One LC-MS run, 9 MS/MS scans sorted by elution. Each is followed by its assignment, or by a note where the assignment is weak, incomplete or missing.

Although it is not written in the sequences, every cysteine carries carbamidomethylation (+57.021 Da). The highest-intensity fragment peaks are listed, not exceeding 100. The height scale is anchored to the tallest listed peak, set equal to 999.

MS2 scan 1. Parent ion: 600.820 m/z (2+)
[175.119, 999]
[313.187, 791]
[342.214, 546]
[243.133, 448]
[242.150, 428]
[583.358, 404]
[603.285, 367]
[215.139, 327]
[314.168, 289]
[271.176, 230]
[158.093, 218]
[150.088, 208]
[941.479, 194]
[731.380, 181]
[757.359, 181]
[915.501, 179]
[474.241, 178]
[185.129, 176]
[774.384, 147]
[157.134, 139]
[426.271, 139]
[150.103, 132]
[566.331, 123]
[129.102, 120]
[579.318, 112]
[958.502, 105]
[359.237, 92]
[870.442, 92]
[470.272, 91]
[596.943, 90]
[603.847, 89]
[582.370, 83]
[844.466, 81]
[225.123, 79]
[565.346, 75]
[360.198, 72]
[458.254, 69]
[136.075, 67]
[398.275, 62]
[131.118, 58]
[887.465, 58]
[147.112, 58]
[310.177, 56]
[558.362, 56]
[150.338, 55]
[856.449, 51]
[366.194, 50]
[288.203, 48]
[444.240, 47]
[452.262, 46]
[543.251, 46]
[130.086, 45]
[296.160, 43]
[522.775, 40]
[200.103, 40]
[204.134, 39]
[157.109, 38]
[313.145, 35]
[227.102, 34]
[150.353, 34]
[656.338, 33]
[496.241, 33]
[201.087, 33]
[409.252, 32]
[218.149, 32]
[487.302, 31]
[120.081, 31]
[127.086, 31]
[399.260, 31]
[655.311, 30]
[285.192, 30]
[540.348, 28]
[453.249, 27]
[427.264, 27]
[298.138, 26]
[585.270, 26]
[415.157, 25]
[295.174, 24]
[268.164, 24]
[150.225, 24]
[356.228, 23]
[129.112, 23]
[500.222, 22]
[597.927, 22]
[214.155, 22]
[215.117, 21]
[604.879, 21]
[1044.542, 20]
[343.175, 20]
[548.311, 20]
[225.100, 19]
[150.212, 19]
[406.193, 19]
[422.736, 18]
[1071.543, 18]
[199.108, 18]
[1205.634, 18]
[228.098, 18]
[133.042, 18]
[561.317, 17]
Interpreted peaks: none made
Best match: no confident match
Measured neutral mass: 1199.625 Da

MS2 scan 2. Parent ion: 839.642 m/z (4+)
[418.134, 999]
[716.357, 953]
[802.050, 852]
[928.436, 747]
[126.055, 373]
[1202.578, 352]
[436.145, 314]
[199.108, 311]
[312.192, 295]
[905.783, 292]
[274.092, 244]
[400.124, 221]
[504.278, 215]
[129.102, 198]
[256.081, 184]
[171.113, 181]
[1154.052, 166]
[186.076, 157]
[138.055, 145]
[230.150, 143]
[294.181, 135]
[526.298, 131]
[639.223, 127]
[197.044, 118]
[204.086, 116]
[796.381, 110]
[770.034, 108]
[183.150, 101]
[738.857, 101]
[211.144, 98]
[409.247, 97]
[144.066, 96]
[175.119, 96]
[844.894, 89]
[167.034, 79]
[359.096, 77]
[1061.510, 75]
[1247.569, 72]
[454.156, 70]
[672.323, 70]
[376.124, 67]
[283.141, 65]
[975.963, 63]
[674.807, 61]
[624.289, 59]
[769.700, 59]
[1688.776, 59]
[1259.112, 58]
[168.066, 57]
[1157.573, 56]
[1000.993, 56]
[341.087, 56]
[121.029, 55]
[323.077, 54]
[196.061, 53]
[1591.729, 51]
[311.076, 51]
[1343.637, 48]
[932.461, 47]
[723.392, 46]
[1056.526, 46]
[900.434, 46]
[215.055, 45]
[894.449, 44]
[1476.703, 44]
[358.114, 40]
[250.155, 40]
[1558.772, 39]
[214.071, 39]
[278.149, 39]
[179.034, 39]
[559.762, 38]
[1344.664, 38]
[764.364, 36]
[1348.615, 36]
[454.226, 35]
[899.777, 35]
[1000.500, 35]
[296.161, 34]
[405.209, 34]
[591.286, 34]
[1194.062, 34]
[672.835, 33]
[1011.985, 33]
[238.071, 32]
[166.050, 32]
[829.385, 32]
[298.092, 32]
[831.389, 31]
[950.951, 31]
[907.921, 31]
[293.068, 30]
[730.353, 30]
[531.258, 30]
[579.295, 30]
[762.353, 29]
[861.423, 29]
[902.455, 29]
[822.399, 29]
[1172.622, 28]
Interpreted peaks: none made
Best match: unidentified
Measured neutral mass: 3354.539 Da

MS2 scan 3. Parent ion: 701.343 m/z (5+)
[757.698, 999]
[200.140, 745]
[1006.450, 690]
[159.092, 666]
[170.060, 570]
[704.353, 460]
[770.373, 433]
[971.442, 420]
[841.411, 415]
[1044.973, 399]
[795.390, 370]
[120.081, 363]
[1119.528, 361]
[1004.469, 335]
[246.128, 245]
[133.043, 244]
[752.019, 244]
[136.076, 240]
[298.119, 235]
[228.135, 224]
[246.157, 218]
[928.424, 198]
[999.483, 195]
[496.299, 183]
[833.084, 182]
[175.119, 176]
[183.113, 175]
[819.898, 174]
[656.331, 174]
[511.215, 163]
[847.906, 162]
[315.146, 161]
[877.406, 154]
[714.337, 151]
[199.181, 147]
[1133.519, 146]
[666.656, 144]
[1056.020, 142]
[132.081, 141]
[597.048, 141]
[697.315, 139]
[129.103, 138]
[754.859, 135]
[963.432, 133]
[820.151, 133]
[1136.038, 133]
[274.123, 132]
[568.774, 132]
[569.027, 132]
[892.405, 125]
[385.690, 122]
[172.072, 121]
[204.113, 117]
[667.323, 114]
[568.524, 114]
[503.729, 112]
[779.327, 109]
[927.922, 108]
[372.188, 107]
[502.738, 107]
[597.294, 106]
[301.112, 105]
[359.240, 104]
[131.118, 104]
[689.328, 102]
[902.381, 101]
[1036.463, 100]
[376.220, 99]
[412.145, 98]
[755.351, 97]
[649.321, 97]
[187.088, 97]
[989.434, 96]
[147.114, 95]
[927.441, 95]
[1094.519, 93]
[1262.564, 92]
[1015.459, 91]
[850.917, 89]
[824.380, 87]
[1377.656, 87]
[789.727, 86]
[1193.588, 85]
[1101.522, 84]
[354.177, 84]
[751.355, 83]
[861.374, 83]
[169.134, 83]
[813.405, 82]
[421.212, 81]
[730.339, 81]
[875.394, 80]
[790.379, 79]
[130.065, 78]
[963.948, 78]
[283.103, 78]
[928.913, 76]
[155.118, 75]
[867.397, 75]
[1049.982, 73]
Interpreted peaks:
175.119 → y1
246.157 → y2
359.240 → y3
496.299 → y4
656.331 → y5
770.373 → y6
385.690 → y6++
841.411 → y7
421.212 → y7++
1004.469 → y8
502.738 → y8++
1133.519 → y9
1262.564 → y10
999.483 → y17++
666.656 → y17+++
1056.020 → y18++
704.353 → y18+++
1136.038 → y19++
757.698 → y19+++
795.390 → y20+++
833.084 → y21+++
228.135 → b2
714.337 → b6
877.406 → b7
1006.450 → b8
503.729 → b8++
1119.528 → b9
824.380 → y7-NH3
697.315 → b6-NH3
989.434 → b8-NH3
1101.522 → b9-H2O
200.140 → a2
246.128 → internal-LC-CO
274.123 → internal-LC
354.177 → internal-NEK-H2O
372.188 → internal-NEK
133.043 → immonium C(cam)
136.076 → immonium Y
Best match: NLNEKDYELLCLD(-h2o)GTRKPVEEYANCHLAR (about even); else NLNEKDYELLCLDGT(-h2o)RKPVEEYANCHLAR (less likely)
The peaks do not settle the modification site.
Measured neutral mass: 3501.679 Da

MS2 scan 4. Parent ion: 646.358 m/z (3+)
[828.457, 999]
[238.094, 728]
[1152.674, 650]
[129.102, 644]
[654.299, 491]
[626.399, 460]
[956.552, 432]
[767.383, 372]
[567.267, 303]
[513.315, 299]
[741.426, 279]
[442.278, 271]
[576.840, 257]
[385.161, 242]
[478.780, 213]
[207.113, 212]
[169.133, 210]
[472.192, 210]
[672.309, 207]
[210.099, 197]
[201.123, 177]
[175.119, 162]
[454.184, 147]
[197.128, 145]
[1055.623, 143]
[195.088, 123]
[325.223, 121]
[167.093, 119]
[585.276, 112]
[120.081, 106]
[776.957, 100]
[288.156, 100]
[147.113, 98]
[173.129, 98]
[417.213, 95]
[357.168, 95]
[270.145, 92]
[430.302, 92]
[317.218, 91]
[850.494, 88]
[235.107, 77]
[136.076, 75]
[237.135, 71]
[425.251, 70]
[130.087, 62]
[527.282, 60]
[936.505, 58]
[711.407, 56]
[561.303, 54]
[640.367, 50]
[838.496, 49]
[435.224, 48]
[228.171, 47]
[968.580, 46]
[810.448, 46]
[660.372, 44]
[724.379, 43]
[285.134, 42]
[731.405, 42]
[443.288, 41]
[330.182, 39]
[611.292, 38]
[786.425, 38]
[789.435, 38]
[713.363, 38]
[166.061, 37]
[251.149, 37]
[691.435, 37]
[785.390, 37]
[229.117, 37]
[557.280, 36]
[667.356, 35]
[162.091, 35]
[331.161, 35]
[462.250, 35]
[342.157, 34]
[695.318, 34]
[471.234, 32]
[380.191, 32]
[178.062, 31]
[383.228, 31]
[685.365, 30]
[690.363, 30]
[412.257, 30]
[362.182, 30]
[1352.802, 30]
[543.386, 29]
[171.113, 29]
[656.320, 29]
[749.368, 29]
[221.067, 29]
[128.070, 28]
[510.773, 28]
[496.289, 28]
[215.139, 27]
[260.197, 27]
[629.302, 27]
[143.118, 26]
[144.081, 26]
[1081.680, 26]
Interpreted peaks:
175.119 → y1
442.278 → y4
513.315 → y5
626.399 → y6
741.426 → y7
828.457 → y8
956.552 → y9
478.780 → y9++
1055.623 → y10
1152.674 → y11
576.840 → y11++
1352.802 → y13
776.957 → y15++
850.494 → y16++
238.094 → b2
385.161 → b3
472.192 → b4
585.276 → b5
672.309 → b6
785.390 → b7
425.251 → y4-NH3
496.289 → y5-NH3
810.448 → y8-H2O
454.184 → b4-H2O
567.267 → b5-H2O
654.299 → b6-H2O
767.383 → b7-H2O
210.099 → a2
357.168 → a3
557.280 → a5
143.118 → internal-VA-CO
169.133 → internal-PV-CO
171.113 → internal-VA
173.129 → internal-SI-CO
197.128 → internal-PV
201.123 → internal-SI
207.113 → internal-FS-CO
228.171 → internal-VK
229.117 → internal-DI
235.107 → internal-FS
270.145 → internal-SIS-H2O
285.134 → internal-HF
288.156 → internal-SIS
325.223 → internal-PVK
331.161 → internal-KSD
412.257 → internal-PVKS
435.224 → internal-FSIS
527.282 → internal-PVKSD
640.367 → internal-PVKSDI
120.081 → immonium F
Best match: (carb)-GHFSISIPVKSDIAPVAR (highly likely)
Modifications: carbamylation on the N-terminus; Calculated monoisotopic mass: 1936.0530 Da; Backbone bonds with an ion: 14 of 17; Species: Homo sapiens; Measured neutral mass: 1936.052 Da; Order not fixed by the main ion series: G1-H2, P15-A17

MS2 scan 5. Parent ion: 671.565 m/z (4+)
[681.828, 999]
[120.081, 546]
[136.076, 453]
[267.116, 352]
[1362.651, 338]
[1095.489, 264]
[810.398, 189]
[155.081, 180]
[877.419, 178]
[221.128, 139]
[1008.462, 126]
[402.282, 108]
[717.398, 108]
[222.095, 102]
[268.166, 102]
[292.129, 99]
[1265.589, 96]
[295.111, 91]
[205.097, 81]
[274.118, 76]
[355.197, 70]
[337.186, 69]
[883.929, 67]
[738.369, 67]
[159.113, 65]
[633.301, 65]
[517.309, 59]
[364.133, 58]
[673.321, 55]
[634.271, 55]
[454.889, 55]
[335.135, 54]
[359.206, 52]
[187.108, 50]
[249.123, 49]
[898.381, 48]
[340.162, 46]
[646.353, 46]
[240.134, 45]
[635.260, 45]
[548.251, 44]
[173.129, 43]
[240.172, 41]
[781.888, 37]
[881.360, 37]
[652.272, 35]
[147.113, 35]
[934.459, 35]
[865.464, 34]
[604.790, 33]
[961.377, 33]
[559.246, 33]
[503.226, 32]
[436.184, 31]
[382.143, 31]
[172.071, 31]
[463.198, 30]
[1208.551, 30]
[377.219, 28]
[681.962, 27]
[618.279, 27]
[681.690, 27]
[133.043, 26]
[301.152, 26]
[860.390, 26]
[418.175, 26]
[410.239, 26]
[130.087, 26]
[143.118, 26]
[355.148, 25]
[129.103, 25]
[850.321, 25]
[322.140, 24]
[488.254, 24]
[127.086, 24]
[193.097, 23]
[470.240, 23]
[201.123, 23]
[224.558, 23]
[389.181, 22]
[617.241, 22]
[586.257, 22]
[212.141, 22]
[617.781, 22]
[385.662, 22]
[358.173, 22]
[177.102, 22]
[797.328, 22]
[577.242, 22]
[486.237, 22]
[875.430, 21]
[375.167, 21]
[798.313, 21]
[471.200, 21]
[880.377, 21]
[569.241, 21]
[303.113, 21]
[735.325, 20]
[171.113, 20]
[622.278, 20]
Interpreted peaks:
147.113 → y1
402.282 → y3
517.309 → y4
646.353 → y5
877.419 → y7
1008.462 → y8
1095.489 → y9
548.251 → y9++
604.790 → y10++
1265.589 → y11
633.301 → y11++
1362.651 → y12
681.828 → y12++
454.889 → y12+++
738.369 → y13++
781.888 → y14++
810.398 → y15++
883.929 → y16++
934.459 → y17++
295.111 → b2
382.143 → b3
652.272 → b6
129.103 → y1-H2O
130.087 → y1-NH3
860.390 → y7-NH3
673.321 → y12-NH3++
364.133 → b3-H2O
463.198 → b4-H2O
577.242 → b5-H2O
634.271 → b6-H2O
797.328 → b7-H2O
798.313 → b7-NH3
898.381 → b8-H2O
267.116 → a2
127.086 → internal-PG-CO
143.118 → internal-GL-CO
155.081 → internal-PG
159.113 → internal-SV-CO
171.113 → internal-GL
172.071 → internal-NG
173.129 → internal-SL-CO
177.102 → internal-FG-CO
187.108 → internal-SV
201.123 → internal-SL
205.097 → internal-FG
221.128 → internal-TF-CO
249.123 → internal-TF
268.166 → internal-LPG
274.118 → internal-FGS-H2O
292.129 → internal-FGS
301.152 → internal-SVN
322.140 → internal-GYT
335.135 → internal-NGY
355.197 → internal-GSLP
358.173 → internal-SVNG
436.184 → internal-NGYT
486.237 → internal-PGLSM
120.081 → immonium F
133.043 → immonium C(cam)
136.076 → immonium Y
Best match: MYSVNGYTFGSLPGLSMCAEDRVK with an M+1 precursor (almost certain)
Modifications: only the fixed ones; Calculated monoisotopic mass: 2681.2288 Da; Backbone bonds with an ion: 18 of 23; Species: Homo sapiens; Measured neutral mass: 2682.231 Da (M+1 peak); Order not fixed by the main ion series: M1-Y2, V4-G6, C18-A19, R22-V23

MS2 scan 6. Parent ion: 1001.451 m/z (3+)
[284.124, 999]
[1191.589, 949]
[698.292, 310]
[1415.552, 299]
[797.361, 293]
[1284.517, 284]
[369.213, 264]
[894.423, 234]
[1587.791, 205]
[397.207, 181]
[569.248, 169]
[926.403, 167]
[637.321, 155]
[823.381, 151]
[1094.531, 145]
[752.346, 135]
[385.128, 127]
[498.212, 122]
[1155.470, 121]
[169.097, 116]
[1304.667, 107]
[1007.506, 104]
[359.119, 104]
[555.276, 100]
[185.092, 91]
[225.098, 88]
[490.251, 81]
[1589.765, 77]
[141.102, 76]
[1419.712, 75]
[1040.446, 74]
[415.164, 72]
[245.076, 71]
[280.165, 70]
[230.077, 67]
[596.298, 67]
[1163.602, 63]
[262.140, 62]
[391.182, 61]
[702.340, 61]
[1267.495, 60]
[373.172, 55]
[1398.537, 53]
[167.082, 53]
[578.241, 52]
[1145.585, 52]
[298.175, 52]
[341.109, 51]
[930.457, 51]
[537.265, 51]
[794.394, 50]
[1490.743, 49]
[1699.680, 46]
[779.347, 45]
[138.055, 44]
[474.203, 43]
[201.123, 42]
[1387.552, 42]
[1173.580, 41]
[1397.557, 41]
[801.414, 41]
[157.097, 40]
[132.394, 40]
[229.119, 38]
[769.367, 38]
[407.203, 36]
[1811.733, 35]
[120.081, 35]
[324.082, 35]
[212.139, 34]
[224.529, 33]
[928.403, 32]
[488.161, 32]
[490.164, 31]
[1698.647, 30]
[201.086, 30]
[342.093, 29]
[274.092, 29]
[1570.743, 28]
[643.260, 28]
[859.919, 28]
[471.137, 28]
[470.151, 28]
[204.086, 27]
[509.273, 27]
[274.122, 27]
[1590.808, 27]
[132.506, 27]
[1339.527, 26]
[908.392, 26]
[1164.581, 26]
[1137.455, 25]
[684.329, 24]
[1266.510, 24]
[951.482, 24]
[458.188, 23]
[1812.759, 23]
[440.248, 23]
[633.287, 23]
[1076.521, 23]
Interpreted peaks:
262.140 → y2
391.182 → y3
490.251 → y4
637.321 → y5
752.346 → y6
823.381 → y7
894.423 → y8
1007.506 → y9
1094.531 → y10
1191.589 → y11
596.298 → y11++
1304.667 → y12
1419.712 → y13
1490.743 → y14
1587.791 → y15
794.394 → y15++
859.919 → y16++
225.098 → b2
385.128 → b3
498.212 → b4
569.248 → b5
698.292 → b6
797.361 → b7
926.403 → b8
1040.446 → b9
1155.470 → b10
578.241 → b10++
1284.517 → b11
1415.552 → b12
373.172 → y3-H2O
1076.521 → y10-H2O
1173.580 → y11-H2O
779.347 → b7-H2O
908.392 → b8-H2O
1137.455 → b10-H2O
1266.510 → b11-H2O
1267.495 → b11-NH3
1397.557 → b12-H2O
1398.537 → b12-NH3
769.367 → a7
1387.552 → a12
141.102 → internal-PA-CO
157.097 → internal-PS-CO
167.082 → internal-PS-H2O
169.097 → internal-PA
185.092 → internal-PS
201.086 → internal-AE
201.123 → internal-SL
229.119 → internal-EV
230.077 → internal-ND
245.076 → internal-DE
274.122 → internal-CI
280.165 → internal-LPS-H2O
284.124 → internal-PAD
298.175 → internal-LPS
341.109 → internal-END-H2O
359.119 → internal-END
369.213 → internal-PSLA
397.207 → internal-PADL
415.164 → internal-MPAD
440.248 → internal-PSLAA
458.188 → internal-VEND
474.203 → internal-CIAE
488.161 → internal-ENDE
490.164 → internal-NDEM
555.276 → internal-PSLAAD
120.081 → immonium F
Best match: SHCIAEVENDEMPADLPSLAADFVES(fo)K (highly likely)
Modifications: formylation on S26; Calculated monoisotopic mass: 3001.3321 Da; Backbone bonds with an ion: 24 of 26; Species: Homo sapiens; Measured neutral mass: 3001.331 Da; Order not fixed by the main ion series: S1-H2, S26-K27

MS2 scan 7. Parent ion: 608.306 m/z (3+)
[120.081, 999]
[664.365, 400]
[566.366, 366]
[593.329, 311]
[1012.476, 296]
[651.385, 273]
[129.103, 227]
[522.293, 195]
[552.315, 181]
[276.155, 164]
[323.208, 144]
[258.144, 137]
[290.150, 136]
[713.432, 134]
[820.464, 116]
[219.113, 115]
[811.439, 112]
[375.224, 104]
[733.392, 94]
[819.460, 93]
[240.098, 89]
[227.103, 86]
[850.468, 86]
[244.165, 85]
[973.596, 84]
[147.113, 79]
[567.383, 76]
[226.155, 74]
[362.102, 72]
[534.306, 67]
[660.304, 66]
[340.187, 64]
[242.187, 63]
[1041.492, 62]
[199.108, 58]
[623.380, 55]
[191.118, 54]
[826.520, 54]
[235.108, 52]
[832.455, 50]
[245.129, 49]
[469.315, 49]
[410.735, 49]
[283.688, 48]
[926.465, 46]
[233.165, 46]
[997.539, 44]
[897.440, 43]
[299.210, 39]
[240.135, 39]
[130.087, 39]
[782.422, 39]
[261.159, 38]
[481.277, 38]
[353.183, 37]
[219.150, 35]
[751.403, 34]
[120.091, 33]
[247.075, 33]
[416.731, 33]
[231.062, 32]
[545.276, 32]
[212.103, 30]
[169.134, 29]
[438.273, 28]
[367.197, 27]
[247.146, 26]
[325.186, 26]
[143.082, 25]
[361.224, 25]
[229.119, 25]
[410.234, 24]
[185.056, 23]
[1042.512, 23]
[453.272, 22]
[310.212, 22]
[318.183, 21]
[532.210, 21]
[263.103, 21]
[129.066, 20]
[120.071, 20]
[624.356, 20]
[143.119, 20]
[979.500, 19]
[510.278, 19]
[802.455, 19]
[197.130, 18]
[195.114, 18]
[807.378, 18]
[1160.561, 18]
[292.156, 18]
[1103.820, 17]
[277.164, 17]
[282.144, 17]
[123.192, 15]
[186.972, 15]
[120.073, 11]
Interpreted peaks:
147.113 → y1
276.155 → y2
375.224 → y3
522.293 → y4
593.329 → y5
664.365 → y6
811.439 → y7
926.465 → y8
1041.492 → y9
240.098 → b2
353.183 → b3
481.277 → b4
552.315 → b5
651.385 → b6
782.422 → b7
1012.476 → b9
129.103 → y1-H2O
130.087 → y1-NH3
258.144 → y2-H2O
534.306 → b5-H2O
212.103 → a2
325.186 → a3
143.082 → internal-AA
191.118 → internal-FA-CO
219.113 → internal-FA
219.150 → internal-FV-CO
229.119 → internal-VE
231.062 → internal-DD
235.108 → internal-DF-CO
242.187 → internal-LK
247.075 → internal-MD
247.146 → internal-FV
263.103 → internal-DF
290.150 → internal-FAA
299.210 → internal-KAV
318.183 → internal-AFV
362.102 → internal-MDD
120.081 → immonium F
Best match: (pyro)-EQLKAVMDDFAAFVEK (more likely than not)
Measured neutral mass: 1821.896 Da

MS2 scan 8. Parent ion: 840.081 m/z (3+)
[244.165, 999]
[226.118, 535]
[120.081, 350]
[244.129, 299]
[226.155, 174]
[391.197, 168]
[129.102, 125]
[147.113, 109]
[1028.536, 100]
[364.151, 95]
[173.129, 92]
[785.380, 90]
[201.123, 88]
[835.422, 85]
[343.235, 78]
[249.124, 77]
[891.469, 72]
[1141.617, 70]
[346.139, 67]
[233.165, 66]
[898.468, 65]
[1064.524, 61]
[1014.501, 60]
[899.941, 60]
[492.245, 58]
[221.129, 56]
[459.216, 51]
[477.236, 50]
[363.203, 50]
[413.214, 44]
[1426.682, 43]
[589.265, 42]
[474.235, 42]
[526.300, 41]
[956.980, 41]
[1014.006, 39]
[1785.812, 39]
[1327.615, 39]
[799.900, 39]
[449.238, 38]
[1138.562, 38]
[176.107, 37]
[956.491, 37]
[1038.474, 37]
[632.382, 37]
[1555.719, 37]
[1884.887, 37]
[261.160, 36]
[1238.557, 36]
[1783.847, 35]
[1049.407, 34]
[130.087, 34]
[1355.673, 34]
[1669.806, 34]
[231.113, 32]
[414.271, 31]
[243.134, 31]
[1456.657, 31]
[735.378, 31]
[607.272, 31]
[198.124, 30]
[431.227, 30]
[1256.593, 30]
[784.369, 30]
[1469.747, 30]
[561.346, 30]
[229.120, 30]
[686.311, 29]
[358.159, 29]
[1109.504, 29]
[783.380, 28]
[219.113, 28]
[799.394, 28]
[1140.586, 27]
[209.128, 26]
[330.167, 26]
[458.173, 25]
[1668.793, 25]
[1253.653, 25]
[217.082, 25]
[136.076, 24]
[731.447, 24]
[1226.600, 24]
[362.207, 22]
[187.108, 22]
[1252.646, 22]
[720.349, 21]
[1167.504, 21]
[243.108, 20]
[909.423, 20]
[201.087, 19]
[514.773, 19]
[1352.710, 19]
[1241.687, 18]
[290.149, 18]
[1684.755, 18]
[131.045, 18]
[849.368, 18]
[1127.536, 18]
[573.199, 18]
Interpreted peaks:
147.113 → y1
244.165 → y2
343.235 → y3
414.271 → y4
561.346 → y5
632.382 → y6
731.447 → y7
891.469 → y8
1028.536 → y9
514.773 → y9++
1141.617 → y10
1469.747 → y13
735.378 → y13++
799.900 → y14++
835.422 → y15++
899.941 → y16++
956.491 → y17++
1014.006 → y18++
1064.524 → y19++
131.045 → b1
244.129 → b2
391.197 → b3
492.245 → b4
607.272 → b5
720.349 → b6
129.102 → y1-H2O
130.087 → y1-NH3
226.155 → y2-H2O
226.118 → b2-H2O
474.235 → b4-H2O
589.265 → b5-H2O
363.203 → a3
201.087 → internal-EA
201.123 → internal-DL-CO
217.082 → internal-TD
219.113 → internal-AF
221.129 → internal-FT-CO
229.120 → internal-DL
231.113 → internal-FT-H2O
233.165 → internal-LF-CO
243.134 → internal-LE
249.124 → internal-FT
261.160 → internal-LF
290.149 → internal-AFA
330.167 → internal-TDL
346.139 → internal-FTD-H2O
358.159 → internal-DLE
362.207 → internal-LFT
364.151 → internal-FTD
477.236 → internal-LFTD
120.081 → immonium F
1014.501 → y18++ 13C
Best match: (carb)-SLFTDLEAENDVLHCVAFAVPK (highly likely)
Modifications: carbamylation on the N-terminus; Calculated monoisotopic mass: 2517.2210 Da; Backbone bonds with an ion: 19 of 21; Species: Homo sapiens; Measured neutral mass: 2517.221 Da; Order not fixed by the main ion series: N10-V12

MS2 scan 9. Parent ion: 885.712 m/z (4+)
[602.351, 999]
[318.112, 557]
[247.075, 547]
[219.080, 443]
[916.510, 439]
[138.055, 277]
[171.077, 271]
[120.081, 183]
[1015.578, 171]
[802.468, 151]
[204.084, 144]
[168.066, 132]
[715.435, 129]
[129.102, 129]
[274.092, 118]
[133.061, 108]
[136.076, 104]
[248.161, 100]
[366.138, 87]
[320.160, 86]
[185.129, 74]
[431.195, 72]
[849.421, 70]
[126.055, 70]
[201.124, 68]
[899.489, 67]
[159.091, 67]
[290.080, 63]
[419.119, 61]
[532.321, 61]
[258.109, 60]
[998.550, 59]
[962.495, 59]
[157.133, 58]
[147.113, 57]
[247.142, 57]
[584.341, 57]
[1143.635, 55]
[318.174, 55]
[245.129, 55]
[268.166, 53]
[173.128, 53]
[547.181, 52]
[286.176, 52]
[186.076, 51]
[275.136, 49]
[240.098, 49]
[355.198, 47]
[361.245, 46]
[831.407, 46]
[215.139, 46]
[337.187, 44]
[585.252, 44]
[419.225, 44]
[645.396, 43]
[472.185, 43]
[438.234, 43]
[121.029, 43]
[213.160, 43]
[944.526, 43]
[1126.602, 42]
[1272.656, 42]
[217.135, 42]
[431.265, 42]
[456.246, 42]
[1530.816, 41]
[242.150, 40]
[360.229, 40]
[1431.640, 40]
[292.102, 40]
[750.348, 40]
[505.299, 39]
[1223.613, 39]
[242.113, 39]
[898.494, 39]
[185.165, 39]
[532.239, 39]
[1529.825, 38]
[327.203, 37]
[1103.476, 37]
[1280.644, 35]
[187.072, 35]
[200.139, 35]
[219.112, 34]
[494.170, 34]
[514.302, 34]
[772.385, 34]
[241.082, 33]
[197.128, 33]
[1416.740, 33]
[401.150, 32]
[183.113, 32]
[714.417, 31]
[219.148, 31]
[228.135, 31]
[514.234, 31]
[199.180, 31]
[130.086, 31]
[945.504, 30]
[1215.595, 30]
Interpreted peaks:
147.113 → y1
248.161 → y2
361.245 → y3
505.299 → y5
602.351 → y6
715.435 → y7
802.468 → y8
916.510 → y9
1015.578 → y10
1143.635 → y11
1223.613 → y22++
129.102 → y1-H2O
130.086 → y1-NH3
584.341 → y6-H2O
898.494 → y9-H2O
899.489 → y9-NH3
998.550 → y10-NH3
1126.602 → y11-NH3
242.113 → internal-PGS
268.166 → internal-LPG
286.176 → internal-ALT
320.160 → internal-TAF
355.198 → internal-SLPG
360.229 → internal-FVL
431.265 → internal-AFVL
456.246 → internal-PGSIT
547.181 → internal-CEEQ
120.081 → immonium F
Best match: DM(ox)ALTAFVLISLQEAKDICEEQVNSLPGSITK with an M+3 precursor (highly likely)
Modifications: oxidation on M2; Calculated monoisotopic mass: 3535.7790 Da; Backbone bonds with an ion: 11 of 31; Species: Homo sapiens; Measured neutral mass: 3538.819 Da (M+3 peak); Order not fixed by the main ion series: D1-I10, S11-E21, G28-S29

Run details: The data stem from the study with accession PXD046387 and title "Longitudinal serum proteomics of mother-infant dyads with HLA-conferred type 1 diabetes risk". The sample derives from Homo sapiens. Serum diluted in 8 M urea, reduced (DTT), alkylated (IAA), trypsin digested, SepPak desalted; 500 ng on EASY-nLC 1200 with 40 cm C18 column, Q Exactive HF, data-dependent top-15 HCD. Recorded for this sample: material: serum; clinical group: HLA-conferred type 1 diabetes risk; time: time of delivery. The digesting enzyme was trypsin. Acquisition details: instrument Q Exactive HF, fragmentation HCD.